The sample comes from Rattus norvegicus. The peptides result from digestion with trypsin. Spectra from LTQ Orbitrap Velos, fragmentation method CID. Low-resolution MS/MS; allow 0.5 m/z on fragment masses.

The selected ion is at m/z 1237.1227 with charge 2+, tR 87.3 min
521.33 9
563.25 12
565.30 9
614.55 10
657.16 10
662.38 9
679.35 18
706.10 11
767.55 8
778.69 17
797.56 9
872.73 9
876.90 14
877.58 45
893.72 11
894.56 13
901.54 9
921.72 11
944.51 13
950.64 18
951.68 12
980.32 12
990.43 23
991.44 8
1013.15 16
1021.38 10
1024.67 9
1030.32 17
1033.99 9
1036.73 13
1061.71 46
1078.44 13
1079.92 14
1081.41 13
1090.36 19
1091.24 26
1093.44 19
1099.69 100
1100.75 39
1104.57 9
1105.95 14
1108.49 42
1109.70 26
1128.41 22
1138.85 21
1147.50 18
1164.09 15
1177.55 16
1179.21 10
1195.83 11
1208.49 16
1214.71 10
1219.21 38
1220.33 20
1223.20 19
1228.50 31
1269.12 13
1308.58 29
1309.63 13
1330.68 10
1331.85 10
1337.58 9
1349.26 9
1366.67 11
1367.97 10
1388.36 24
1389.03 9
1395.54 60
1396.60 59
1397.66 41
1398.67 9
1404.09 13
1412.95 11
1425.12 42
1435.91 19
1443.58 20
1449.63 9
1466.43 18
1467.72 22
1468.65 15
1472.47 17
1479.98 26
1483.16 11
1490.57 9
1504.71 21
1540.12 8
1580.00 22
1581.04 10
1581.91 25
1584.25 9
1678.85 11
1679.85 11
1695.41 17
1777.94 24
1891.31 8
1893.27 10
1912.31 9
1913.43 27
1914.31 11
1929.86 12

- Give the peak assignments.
  563.25 y5+
662.38 y6+ +V
1021.38 y9+ +EDD
1108.49 y10+ +S
1308.58 y12+ +AE
1395.54 y13+ +S
1678.85 y16+ +VLA
1777.94 y17+ +V
1099.69 y21++
894.56 b8+
1581.91 b15+
1449.63 y14-NH3+
565.30 b5-H2O+
679.35 b6-NH3+
877.58 b8-NH3+
1061.71 b10-NH3+
767.55 a7+
1228.50 parent-H2O++
1309.63 y12+ isotope
1396.60 y13+ isotope

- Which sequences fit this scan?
  QFPPILVVLASAESEDDVEEASK
Conf.: firm

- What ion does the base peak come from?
  What appears at m/z 1099.69 is y21++, namely the last 21 residues (PPILVVLASAESEDDVEEASK), charge 2+.

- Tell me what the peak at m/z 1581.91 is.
  The annotation at m/z 1581.91 is b15+, which stands for the first 15 residues (QFPPILVVLASAESE), charge 1+.

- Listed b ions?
  b8 and b15.